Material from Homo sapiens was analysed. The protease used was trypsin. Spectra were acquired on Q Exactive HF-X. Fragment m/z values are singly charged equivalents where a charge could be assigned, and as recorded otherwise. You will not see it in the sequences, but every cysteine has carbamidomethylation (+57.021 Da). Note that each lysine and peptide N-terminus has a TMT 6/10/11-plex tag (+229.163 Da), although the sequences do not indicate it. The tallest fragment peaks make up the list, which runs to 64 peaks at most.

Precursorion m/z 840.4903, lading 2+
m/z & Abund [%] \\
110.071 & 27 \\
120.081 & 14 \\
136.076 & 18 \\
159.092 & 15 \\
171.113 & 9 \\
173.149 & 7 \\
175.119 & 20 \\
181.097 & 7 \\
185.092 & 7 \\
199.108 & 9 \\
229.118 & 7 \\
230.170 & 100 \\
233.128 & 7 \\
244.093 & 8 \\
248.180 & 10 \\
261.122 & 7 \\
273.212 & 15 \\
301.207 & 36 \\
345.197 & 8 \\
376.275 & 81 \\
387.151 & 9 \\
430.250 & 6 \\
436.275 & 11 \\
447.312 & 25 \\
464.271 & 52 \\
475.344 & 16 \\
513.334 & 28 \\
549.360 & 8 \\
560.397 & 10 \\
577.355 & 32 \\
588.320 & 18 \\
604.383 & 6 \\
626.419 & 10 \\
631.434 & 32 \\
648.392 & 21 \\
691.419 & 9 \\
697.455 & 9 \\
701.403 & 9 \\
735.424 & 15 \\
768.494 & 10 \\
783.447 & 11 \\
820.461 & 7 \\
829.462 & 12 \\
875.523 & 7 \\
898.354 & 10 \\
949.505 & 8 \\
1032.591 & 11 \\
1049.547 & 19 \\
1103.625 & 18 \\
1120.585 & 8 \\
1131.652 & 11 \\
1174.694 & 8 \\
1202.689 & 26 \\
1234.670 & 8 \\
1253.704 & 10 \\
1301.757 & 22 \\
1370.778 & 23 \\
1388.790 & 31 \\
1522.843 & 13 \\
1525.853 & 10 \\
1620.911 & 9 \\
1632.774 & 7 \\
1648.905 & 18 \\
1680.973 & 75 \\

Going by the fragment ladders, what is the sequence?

The precursor at m/z 840.4903 with charge 2+ has a neutral mass of 1678.966 Da.

y series, reading in from the C-terminus, initial value water plus a proton (19.018):
y1 376.275: +357.257 = K(+229.16)
y2 447.312: +71.037 = A
y3 560.397: +113.085 = L/I
y4 631.434: +71.037 = A
y? 1032.591: +401.157 = a gap of unknown composition
y? 1103.625: +71.034 = A
What remains between the final y ion and the whole peptide (MH+)? 576.35 = a gap of unknown composition

b ions, from the N-terminus, starting at a proton (1.007):
b1 301.207: +300.200 = A with the terminal +229.16
b2 464.271: +163.064 = Y
b3 577.355: +113.084 = L/I
b4 648.392: +71.037 = A
b5 735.424: +87.032 = S
b? 1049.547: +314.123 = possibly Q + W (order not shown)
b? 1120.585: +71.038 = A
Last b -> MH+ - H2O (whole peptide): 541.38 = a gap of unknown composition

Reading, N- to C-terminus: AYLAS[314.123]ALAK (unresolved stretches are given as masses). Mass does not tell L from I, so L stands for either.

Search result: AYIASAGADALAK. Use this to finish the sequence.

AGAD accounts for the 314.123 gap (calc. 314.123).
Whole peptide: calculated 1678.966 Da, measured 1678.966.

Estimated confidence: 99%
Fragment matches: 136.076 = imm(Y) | 230.170 = intact tag | 244.093 = internal GAD | 273.212 = a1 | 301.207 = b1 | 376.275 = y1 | 436.275 = a2 | 447.312 = y2 | 464.271 = b2 | 549.360 = a3 | 560.397 = y3 | 577.355 = b3 | 631.434 = y4 | 648.392 = b4 | 735.424 = b5 | 1032.591 = y9 | 1049.547 = b9 | 1103.625 = y10 | 1120.585 = b10